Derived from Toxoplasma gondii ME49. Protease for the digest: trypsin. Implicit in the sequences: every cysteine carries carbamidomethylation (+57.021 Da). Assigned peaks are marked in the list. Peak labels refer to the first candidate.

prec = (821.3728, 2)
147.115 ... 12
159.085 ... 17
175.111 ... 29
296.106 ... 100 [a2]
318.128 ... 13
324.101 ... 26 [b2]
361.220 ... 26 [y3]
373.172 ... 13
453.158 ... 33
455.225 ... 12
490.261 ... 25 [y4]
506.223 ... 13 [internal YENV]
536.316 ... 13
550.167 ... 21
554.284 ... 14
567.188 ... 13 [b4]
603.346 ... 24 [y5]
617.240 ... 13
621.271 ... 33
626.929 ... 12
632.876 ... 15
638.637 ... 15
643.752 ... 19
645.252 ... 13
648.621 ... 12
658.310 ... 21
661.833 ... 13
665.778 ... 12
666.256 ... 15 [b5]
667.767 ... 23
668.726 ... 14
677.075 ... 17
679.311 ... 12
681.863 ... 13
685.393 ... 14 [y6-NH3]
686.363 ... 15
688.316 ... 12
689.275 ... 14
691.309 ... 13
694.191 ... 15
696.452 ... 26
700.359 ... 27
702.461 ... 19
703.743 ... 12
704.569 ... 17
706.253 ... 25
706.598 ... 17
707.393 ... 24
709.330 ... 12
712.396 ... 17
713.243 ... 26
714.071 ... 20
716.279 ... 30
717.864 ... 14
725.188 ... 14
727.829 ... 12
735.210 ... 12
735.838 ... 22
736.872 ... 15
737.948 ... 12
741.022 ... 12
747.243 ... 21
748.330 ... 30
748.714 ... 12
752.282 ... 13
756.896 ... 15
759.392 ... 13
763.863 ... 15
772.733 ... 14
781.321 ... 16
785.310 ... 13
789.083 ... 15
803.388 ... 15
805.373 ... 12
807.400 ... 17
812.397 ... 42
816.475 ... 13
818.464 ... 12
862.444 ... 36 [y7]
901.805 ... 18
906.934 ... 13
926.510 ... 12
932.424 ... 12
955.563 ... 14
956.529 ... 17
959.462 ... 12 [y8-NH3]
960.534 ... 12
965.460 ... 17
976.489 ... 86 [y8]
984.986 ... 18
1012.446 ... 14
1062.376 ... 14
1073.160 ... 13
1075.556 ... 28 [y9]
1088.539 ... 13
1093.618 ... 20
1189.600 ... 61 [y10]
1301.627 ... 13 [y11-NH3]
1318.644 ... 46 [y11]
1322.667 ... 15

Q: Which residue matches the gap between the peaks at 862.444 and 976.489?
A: The interval measures 114.045 and matches asparagine (N), residue mass 114.043.

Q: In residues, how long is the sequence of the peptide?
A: The peptide is 13 residues long.

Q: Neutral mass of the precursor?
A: 1640.731 Da, obtained as 2 × (m/z − 1.00728).

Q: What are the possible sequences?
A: {"CYENVNCVLESVR": "99%"}

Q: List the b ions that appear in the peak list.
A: b2, b4 and b5.